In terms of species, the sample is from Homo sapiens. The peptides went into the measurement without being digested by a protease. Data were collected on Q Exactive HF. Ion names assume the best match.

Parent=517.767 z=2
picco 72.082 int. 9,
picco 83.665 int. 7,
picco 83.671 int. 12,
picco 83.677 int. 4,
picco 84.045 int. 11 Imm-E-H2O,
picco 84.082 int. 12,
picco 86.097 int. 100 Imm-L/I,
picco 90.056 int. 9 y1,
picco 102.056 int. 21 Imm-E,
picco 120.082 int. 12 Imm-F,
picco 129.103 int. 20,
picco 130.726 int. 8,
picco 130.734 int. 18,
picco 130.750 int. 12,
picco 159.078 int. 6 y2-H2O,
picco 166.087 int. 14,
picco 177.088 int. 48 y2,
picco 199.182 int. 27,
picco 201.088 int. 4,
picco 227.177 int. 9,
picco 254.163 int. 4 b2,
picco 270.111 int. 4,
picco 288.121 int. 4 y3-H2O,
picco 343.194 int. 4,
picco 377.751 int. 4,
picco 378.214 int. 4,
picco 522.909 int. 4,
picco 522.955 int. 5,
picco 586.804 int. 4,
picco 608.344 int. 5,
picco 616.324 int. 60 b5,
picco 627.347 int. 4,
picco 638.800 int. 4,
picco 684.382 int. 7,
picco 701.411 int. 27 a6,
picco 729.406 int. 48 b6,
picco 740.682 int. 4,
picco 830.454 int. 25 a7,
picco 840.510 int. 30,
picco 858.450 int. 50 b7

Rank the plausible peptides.
1) RPFTNLESA (confident, 99%)

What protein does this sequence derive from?
Dolichyl-diphosphooligosaccharide--protein glycosyltransferase subunit 2 (RPN2, P04844), residues 43 to 51.